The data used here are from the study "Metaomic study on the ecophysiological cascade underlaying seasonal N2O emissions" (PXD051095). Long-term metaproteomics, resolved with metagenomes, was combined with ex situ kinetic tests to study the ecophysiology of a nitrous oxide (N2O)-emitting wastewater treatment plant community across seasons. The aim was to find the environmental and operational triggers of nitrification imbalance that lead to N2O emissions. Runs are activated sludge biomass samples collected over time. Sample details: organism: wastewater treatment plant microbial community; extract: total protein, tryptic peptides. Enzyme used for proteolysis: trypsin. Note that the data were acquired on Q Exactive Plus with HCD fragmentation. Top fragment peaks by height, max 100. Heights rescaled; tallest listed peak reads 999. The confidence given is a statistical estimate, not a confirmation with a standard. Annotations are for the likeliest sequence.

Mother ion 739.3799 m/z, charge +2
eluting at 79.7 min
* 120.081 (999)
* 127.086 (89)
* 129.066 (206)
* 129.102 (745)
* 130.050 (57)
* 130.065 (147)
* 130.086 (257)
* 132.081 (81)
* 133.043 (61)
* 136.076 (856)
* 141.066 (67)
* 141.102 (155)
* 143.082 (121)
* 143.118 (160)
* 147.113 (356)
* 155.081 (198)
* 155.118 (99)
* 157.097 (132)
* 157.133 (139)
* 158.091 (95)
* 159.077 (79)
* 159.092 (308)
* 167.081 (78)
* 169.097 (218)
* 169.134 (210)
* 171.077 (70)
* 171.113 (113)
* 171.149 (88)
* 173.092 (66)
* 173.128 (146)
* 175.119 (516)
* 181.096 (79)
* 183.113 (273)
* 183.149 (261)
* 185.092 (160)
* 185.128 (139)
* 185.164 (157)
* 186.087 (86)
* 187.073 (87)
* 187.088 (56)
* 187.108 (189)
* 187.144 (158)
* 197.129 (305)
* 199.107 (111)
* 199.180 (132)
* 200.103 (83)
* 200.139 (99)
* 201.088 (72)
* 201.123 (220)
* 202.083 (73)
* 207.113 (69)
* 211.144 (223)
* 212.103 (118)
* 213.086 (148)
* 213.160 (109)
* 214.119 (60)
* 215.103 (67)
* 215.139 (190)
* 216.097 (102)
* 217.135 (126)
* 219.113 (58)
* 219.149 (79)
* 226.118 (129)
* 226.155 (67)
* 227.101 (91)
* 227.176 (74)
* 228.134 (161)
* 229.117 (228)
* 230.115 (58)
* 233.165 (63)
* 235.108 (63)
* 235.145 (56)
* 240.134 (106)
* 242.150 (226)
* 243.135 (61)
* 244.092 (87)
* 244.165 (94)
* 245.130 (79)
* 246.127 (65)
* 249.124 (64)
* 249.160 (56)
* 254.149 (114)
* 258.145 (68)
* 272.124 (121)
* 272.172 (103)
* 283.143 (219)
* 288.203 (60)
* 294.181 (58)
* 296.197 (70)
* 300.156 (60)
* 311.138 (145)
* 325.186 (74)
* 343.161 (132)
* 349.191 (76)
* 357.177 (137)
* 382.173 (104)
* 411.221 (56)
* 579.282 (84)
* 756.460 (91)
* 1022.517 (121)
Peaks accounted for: 147.113 (y(1) +K) | 349.191 (y(3) +AM) | 579.282 (y(5) +TE) | 1022.517 (y(10)) | 129.066 (b(2) +GA) | 242.150 (b(3) +L) | 357.177 (b(4) +D) | 129.102 (y(1)-H2O) | 130.086 (y(1)-NH3)
Proposed sequence: GALDVGATTITEAMK (highly likely)
Molecular formula: C62H108N16O23S | Mass error: -2.8 ppm | Share of listed intensity explained: 15% | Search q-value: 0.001 | Stretches of unproven order: G1-A2, G6-I10, T11-E12, A13-M14